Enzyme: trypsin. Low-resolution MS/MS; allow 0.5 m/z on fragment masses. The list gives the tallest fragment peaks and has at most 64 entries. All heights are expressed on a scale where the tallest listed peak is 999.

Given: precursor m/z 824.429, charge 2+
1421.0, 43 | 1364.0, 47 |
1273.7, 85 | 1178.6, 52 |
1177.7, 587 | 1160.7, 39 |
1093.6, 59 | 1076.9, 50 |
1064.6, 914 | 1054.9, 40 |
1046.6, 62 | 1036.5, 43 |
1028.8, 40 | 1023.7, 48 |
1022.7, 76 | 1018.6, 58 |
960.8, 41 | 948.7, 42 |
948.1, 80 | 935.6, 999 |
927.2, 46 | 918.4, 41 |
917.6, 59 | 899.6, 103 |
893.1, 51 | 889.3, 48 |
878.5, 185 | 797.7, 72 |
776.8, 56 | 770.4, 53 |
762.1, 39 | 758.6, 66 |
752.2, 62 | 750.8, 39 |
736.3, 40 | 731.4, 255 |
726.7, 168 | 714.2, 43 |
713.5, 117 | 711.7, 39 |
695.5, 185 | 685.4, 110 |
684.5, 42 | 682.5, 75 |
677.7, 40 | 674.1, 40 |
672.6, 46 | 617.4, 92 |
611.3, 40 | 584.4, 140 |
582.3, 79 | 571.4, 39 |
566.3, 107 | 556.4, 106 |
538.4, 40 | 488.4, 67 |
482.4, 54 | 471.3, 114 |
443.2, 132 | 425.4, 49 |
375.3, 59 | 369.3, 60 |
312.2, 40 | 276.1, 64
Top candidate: GGLGWLEGFNELVTR
P(correct): 0.99
Modified residues: none
Elemental formula: C75H114N20O22
Calculated mass: 1646.8417 Da
Intensity explained: 68%
Backbone bonds with an ion: 9 of 14
Measured neutral mass: 1646.843 Da
Peak labels:
1421.0, 43 (?) | 1364.0, 47 (?) |
1273.7, 85 (b12+) | 1178.6, 52 (y10+ isotope) |
1177.7, 587 (y10+) | 1160.7, 39 (?) |
1093.6, 59 (?) | 1076.9, 50 (?) |
1064.6, 914 (y9+) | 1054.9, 40 (?) |
1046.6, 62 (y9-H2O+) | 1036.5, 43 (?) |
1028.8, 40 (?) | 1023.7, 48 (?) |
1022.7, 76 (?) | 1018.6, 58 (?) |
960.8, 41 (?) | 948.7, 42 (?) |
948.1, 80 (?) | 935.6, 999 (y8+) |
927.2, 46 (?) | 918.4, 41 (?) |
917.6, 59 (?) | 899.6, 103 (b9-H2O+) |
893.1, 51 (?) | 889.3, 48 (?) |
878.5, 185 (y7+) | 797.7, 72 (?) |
776.8, 56 (?) | 770.4, 53 (b8+) |
762.1, 39 (?) | 758.6, 66 (?) |
752.2, 62 (?) | 750.8, 39 (?) |
736.3, 40 (?) | 731.4, 255 (y6+) |
726.7, 168 (?) | 714.2, 43 (?) |
713.5, 117 (b7+) | 711.7, 39 (?) |
695.5, 185 (b7-H2O+) | 685.4, 110 (a7+) |
684.5, 42 (?) | 682.5, 75 (y11++) |
677.7, 40 (?) | 674.1, 40 (?) |
672.6, 46 (?) | 617.4, 92 (y5+) |
611.3, 40 (?) | 584.4, 140 (b6+) |
582.3, 79 (?) | 571.4, 39 (?) |
566.3, 107 (b6-H2O+) | 556.4, 106 (a6+) |
538.4, 40 (?) | 488.4, 67 (y4+) |
482.4, 54 (?) | 471.3, 114 (b5+) |
443.2, 132 (a5+) | 425.4, 49 (?) |
375.3, 59 (y3+) | 369.3, 60 (?) |
312.2, 40 (?) | 276.1, 64 (?)